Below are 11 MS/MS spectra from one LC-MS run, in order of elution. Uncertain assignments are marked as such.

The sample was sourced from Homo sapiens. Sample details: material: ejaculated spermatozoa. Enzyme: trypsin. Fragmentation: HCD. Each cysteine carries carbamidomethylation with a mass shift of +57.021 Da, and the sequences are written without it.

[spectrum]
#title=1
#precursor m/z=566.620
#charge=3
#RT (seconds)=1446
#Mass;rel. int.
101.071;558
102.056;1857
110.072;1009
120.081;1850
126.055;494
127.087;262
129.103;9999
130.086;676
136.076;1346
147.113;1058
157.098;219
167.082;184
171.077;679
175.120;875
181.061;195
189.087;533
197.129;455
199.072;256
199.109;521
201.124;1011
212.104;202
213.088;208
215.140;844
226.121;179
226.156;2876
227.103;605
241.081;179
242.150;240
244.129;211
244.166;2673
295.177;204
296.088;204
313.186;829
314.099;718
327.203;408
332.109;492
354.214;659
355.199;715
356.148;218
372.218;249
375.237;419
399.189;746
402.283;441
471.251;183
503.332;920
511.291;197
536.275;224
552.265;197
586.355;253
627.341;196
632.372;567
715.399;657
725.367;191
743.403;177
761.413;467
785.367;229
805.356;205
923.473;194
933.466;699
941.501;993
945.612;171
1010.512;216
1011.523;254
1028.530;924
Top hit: ESDIPKSPEETIQPK
ID confidence: 90%
Source protein: Thioredoxin domain-containing protein 2 (TXNDC2, Q86VQ3)
Position in protein: 236-250
Peak identities:
mz,ion
101.071,imm(Q)
102.056,a1
129.103,y1-H2O
130.086,y1-NH3
147.113,y1
189.087,a2
199.072,b2-H2O
226.156,y2-H2O
244.166,y2
295.177,internal PKS-H2O
313.186,internal PKS
314.099,b3-H2O
332.109,b3
354.214,y3-H2O
355.199,y3-NH3
356.148,internal PEE
471.251,y8++
586.355,y5
627.341,y11++
715.399,y6
941.501,y8
1010.512,y9-H2O
1011.523,y9-H2O isotope
1028.530,y9

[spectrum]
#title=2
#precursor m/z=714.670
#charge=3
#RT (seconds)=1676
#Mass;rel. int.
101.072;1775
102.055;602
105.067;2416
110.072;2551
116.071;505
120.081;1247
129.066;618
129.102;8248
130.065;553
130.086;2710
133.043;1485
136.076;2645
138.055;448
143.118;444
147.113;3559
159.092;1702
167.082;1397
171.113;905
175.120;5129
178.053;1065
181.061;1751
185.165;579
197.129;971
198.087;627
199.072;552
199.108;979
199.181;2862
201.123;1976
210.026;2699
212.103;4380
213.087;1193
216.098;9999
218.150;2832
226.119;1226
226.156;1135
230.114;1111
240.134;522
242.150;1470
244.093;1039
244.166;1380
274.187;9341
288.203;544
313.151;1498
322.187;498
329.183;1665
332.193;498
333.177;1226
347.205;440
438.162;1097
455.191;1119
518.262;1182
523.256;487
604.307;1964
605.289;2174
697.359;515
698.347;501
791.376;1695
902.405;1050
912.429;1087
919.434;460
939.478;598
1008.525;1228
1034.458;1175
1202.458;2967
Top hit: SQIQTPNPNQDQWSGQN[+0.9840]AK
ID confidence: 80%
Not ruled out: SQIQTPNPNQDQWSGQ[+0.9840]NAK [15%]
Source protein: Semenogelin-2 (SEMG2, Q02383)
Position in protein: 506-524
Peak identities (top candidate):
mz,ion
101.072,imm(Q)
129.102,y1-H2O
130.086,y1-NH3
147.113,y1
159.092,imm(W)
198.087,b2-H2O
199.072,b2-NH3
201.123,y2-NH3
216.098,b2
218.150,y2
313.151,internal TPN
329.183,b3
333.177,y3
455.191,internal PNQD
518.262,y5
605.289,y6
791.376,y7
902.405,y8-NH3
919.434,y8
1034.458,y9

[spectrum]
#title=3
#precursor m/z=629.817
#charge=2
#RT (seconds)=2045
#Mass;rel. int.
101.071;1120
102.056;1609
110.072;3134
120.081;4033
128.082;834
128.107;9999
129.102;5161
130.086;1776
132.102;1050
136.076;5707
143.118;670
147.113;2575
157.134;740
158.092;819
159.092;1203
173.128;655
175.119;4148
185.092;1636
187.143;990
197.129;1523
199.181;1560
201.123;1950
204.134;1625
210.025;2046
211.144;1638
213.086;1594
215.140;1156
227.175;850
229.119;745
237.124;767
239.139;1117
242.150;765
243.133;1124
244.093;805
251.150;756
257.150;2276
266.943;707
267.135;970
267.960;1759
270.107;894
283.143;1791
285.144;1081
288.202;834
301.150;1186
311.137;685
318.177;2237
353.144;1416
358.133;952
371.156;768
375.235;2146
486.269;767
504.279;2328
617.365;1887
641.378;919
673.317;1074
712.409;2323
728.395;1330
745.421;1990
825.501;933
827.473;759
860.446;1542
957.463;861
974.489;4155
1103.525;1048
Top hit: [+42.0106]-LENDQIESLR
ID confidence: 99%
Source protein: Methionine--tRNA ligase, cytoplasmic (MARS1, P56192)
Position in protein: 805-814
Peak identities:
mz,ion
101.071,imm(Q)
102.056,imm(E)
128.107,a1
158.092,y1-NH3
175.119,y1
257.150,a2
267.135,b2-H2O
285.144,b2
288.202,y2
358.133,internal NDQ
375.235,y3
486.269,y4-H2O
504.279,y4
617.365,y5
728.395,y6-NH3
745.421,y6
860.446,y7
957.463,y8-NH3
974.489,y8
1103.525,y9

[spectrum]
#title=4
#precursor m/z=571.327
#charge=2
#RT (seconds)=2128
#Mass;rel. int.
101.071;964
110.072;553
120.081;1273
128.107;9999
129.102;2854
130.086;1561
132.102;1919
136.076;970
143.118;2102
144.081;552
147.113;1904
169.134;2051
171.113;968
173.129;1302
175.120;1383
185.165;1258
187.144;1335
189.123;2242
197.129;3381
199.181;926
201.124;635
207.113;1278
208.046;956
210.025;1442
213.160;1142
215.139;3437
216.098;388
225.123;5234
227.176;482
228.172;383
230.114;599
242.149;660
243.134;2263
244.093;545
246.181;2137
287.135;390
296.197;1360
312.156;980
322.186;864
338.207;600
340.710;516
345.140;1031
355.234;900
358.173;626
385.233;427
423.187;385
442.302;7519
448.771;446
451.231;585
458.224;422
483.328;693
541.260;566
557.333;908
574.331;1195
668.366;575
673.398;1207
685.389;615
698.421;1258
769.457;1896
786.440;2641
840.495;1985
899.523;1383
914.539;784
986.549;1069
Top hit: [+42.0106]-LSLTQDPVVK
ID confidence: 99%
Source protein: Heat shock 70 kDa protein 4L (HSPA4L, O95757)
Position in protein: 758-767
Peak identities:
mz,ion
101.071,imm(Q)
128.107,a1
129.102,y1-H2O
130.086,y1-NH3
147.113,y1
169.134,internal PV-CO
173.129,internal SL-CO
197.129,internal PV
201.124,internal SL
215.139,a2
216.098,internal QD-CO
225.123,b2-H2O
228.172,y2-H2O
230.114,internal TQ
243.134,b2
244.093,internal QD
246.181,y2
296.197,internal PVV
312.156,internal DPV
338.207,b3-H2O
345.140,internal TQD
442.302,y4
458.224,internal LTQD
557.333,y5
668.366,y6-NH3
685.389,y6
786.440,y7
899.523,y8
986.549,y9

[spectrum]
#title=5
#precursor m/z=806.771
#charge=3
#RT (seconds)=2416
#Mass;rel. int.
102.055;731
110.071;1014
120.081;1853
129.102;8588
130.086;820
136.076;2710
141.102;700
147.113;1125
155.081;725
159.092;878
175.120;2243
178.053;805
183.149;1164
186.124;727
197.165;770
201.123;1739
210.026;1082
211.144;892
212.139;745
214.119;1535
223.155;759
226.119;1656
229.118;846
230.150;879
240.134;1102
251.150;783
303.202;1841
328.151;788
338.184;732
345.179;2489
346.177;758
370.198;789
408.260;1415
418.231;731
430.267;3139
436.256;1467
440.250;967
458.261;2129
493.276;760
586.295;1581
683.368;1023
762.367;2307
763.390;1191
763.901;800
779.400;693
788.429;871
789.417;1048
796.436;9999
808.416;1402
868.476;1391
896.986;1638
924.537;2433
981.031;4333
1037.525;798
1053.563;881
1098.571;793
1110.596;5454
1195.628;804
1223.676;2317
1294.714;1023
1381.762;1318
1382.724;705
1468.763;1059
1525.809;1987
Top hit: KTDIPAGPLGSSALGEKPITFYR
ID confidence: 99%
Source protein: Centrosome-associated protein ALMS1 (ALMS1, Q8TCU4)
Position in protein: 1607-1629
Peak identities:
mz,ion
102.055,imm(E)
120.081,imm(F)
136.076,imm(Y)
155.081,internal GP
175.120,y1
183.149,internal IP-CO
201.123,internal DI-CO
211.144,internal IP
212.139,b2-H2O
226.119,internal PAG
229.118,internal DI
230.150,b2
328.151,b3-NH3
338.184,y2
345.179,b3
430.267,a4
436.256,internal PAGPL
440.250,b4-H2O
458.261,b4
493.276,internal PAGPLG
586.295,y4
683.368,b7
763.390,y14++
779.400,y6-NH3
796.436,y6
868.476,y16++
896.986,y17++
924.537,y7
981.031,y19++
1053.563,y8
1110.596,y9
1195.628,b13
1223.676,y10
1294.714,y11
1381.762,y12
1468.763,y13
1525.809,y14

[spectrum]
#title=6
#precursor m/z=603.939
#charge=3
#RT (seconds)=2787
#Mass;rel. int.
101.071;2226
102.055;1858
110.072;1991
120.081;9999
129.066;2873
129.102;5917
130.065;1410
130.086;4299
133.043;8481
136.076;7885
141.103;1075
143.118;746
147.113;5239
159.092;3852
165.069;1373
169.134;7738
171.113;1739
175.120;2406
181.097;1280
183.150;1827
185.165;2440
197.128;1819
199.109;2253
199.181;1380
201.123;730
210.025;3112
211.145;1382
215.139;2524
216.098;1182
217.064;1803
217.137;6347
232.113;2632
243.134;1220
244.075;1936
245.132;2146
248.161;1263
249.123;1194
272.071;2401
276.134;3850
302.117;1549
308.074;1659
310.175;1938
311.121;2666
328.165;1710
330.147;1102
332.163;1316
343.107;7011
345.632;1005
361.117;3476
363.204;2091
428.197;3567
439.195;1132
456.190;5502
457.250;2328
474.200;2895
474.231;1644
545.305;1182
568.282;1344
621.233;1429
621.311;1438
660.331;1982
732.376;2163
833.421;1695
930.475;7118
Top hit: ECAIM[+15.9949]CVPTFQFYK
ID confidence: 99%
Source protein: Thioredoxin domain-containing protein 2 (TXNDC2, Q86VQ3)
Position in protein: 516-529
Peak identities:
mz,ion
101.071,imm(Q)
102.055,a1
120.081,imm(F)
129.102,y1-H2O
130.086,y1-NH3
133.043,imm(C(cam))
136.076,imm(Y)
147.113,y1
272.071,b2-H2O
310.175,y2
332.163,internal AIM[+15.9949]
343.107,b3-H2O
361.117,b3
439.195,internal QFY
456.190,b4-H2O
457.250,y3
474.200,b4
568.282,y4-NH3
621.233,b5
732.376,y5
833.421,y6
930.475,y7

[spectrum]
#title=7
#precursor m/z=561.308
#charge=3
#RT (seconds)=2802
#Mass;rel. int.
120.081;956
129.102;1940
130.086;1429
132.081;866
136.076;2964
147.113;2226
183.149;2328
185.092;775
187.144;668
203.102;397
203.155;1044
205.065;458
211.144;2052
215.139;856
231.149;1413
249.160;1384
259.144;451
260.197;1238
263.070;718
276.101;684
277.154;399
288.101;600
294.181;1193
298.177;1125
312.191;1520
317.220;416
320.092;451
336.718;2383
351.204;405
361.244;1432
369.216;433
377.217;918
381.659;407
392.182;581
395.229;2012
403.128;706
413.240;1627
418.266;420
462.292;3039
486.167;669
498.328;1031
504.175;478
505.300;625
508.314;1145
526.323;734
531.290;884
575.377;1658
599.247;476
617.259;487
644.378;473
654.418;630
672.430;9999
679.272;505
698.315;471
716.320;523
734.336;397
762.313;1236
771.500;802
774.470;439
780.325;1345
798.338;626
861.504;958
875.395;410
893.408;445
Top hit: YLDM[+15.9949]GTTLVPLTTLK
ID confidence: 99%
Peak identities:
mz,ion
129.102,y1-H2O
130.086,y1-NH3
136.076,imm(Y)
147.113,y1
183.149,internal PL-CO
185.092,internal TT-H2O
187.144,internal TL-CO
203.102,internal TT
205.065,internal M[+15.9949]G
211.144,internal PL
215.139,internal TL
249.160,a2
259.144,b2-H2O
260.197,y2
263.070,internal DM[+15.9949]
277.154,b2
294.181,internal PLT-H2O
312.191,internal PLT
320.092,internal DM[+15.9949]G
336.718,y6++
361.244,y3
392.182,b3
413.240,internal PLTT
462.292,y4
526.323,internal PLTTL
575.377,y5
654.418,y6-H2O
672.430,y6
679.272,b6-H2O
734.336,b7-CH4SO
771.500,y7
780.325,b7-H2O
798.338,b7
893.408,b8-H2O

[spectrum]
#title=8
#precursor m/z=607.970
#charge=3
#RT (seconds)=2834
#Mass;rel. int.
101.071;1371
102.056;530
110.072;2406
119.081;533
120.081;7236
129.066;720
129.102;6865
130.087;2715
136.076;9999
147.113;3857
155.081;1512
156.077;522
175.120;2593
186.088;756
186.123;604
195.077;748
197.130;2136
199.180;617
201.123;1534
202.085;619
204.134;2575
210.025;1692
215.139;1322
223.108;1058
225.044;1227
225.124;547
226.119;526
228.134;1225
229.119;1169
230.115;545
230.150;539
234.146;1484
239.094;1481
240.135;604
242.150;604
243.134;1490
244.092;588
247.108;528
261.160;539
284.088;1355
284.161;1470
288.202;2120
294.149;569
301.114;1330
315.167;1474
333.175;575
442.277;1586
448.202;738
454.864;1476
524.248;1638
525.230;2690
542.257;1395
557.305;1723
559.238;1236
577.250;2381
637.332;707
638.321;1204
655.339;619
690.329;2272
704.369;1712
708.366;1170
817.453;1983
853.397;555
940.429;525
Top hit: QLGQDLLNSYIEN[+0.9840]EGK
ID confidence: 99%
Source protein: Heat shock 70 kDa protein 4L (HSPA4L, O95757)
Position in protein: 591-606
Peak identities:
mz,ion
101.071,a1
102.056,imm(E)
129.102,y1-H2O
130.087,y1-NH3
136.076,imm(Y)
147.113,y1
186.123,y2-H2O
204.134,y2
225.124,b2-NH3
242.150,b2
301.114,internal GQD
315.167,y3-H2O
333.175,y3
448.202,y4
524.248,b5-H2O
525.230,b5-NH3
542.257,b5
559.238,y5-H2O
577.250,y5
637.332,b6-H2O
638.321,b6-NH3
655.339,b6
690.329,y6
853.397,y7
940.429,y8

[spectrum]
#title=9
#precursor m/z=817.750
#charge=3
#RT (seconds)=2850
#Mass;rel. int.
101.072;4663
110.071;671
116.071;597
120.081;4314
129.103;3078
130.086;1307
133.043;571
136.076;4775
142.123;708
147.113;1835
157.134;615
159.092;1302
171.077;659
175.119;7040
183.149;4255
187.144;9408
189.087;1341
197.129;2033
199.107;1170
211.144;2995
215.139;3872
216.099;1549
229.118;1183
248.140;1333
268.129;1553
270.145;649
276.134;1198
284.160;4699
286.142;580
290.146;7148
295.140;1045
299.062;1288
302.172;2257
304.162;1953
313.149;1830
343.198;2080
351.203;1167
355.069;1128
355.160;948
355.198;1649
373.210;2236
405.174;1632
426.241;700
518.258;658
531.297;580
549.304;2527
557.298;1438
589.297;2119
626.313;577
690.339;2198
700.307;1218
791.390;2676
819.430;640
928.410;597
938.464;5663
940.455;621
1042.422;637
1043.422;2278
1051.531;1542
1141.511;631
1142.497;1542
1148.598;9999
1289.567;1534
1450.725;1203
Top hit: STIAAPTSSALSSQPIFTTAIDDR picked at isotope +1
ID confidence: 90%
Source protein: Eukaryotic translation initiation factor 4 gamma 3 (EIF4G3, O43432)
Position in protein: 277-300
Peak identities:
mz,ion
101.072,imm(Q)
120.081,imm(F)
171.077,b2-H2O
175.119,y1
183.149,internal PI-CO
187.144,internal TI-CO
189.087,b2
197.129,internal TI-H2O
199.107,internal PT
211.144,internal PI
215.139,internal TI
216.099,internal SQ
229.118,internal ID
270.145,internal APT
284.160,b3-H2O
286.142,y5-H2O++
290.146,y2
295.140,internal SQP-H2O
302.172,b3
313.149,internal SQP
355.198,b4-H2O
373.210,b4
405.174,y3
426.241,b5-H2O
518.258,y4
557.298,internal PTSSAL
589.297,y5
690.339,y6
791.390,y7
938.464,y8
1148.598,y10
1450.725,y13

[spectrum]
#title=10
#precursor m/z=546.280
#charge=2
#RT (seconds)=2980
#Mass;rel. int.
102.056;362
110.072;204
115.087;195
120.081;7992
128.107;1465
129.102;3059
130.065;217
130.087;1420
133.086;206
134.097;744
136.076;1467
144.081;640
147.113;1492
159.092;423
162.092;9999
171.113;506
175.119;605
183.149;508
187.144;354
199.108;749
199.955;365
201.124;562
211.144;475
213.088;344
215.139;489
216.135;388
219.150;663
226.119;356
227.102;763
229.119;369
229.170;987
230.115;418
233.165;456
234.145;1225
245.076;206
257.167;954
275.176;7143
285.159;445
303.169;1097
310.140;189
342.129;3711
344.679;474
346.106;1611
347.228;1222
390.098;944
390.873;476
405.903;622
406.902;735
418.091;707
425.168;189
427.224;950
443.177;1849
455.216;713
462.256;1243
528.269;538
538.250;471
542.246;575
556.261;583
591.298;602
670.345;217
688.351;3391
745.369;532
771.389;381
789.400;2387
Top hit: [+42.0106]-FITPEDLSK
ID confidence: 90%
Source protein: Heat shock 70 kDa protein 4L (HSPA4L, O95757)
Position in protein: 642-650
Peak identities:
mz,ion
102.056,imm(E)
120.081,imm(F)
129.102,y1-H2O
130.087,y1-NH3
147.113,y1
162.092,a1
171.113,internal TP-CO
187.144,internal IT-CO
199.108,internal TP
201.124,internal LS
215.139,internal IT
216.135,y2-H2O
227.102,internal PE
229.119,internal DL
234.145,y2
245.076,internal ED
275.176,a2
285.159,b2-H2O
303.169,b2
342.129,internal PED
344.679,y6++
347.228,y3
443.177,internal TPED
455.216,internal PEDL
462.256,y4
542.246,internal PEDLS
591.298,y5
670.345,y6-H2O
688.351,y6
771.389,y7-H2O
789.400,y7

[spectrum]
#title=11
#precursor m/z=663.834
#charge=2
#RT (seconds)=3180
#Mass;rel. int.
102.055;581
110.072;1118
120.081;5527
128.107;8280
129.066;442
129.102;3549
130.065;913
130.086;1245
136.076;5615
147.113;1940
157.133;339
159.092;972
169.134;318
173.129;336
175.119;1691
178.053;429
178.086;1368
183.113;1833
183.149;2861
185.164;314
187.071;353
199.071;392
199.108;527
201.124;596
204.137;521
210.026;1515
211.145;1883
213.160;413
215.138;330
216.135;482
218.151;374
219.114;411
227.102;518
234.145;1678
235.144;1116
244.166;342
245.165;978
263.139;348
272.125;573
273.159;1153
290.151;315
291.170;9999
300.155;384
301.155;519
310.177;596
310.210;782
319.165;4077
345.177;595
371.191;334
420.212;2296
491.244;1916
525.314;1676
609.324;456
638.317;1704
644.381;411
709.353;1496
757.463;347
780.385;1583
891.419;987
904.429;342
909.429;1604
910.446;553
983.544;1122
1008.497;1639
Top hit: [+42.0106]-LYVEAAFAGESK
ID confidence: 99%
Source protein: Neprilysin (MME, P08473)
Position in protein: 426-437
Peak identities:
mz,ion
102.055,imm(E)
120.081,imm(F)
128.107,a1
129.066,internal AG
129.102,y1-H2O
130.086,y1-NH3
136.076,imm(Y)
147.113,y1
187.071,internal GE
216.135,y2-H2O
219.114,internal AF
234.145,y2
235.144,internal YV-CO
263.139,internal YV
272.125,internal EAA
290.151,internal AAF
291.170,a2
300.155,internal VEA
301.155,b2-H2O
319.165,b2
345.177,y3-H2O
371.191,internal VEAA
420.212,y4
491.244,y5
638.317,y6
709.353,y7
780.385,y8
891.419,y9-H2O
909.429,y9
1008.497,y10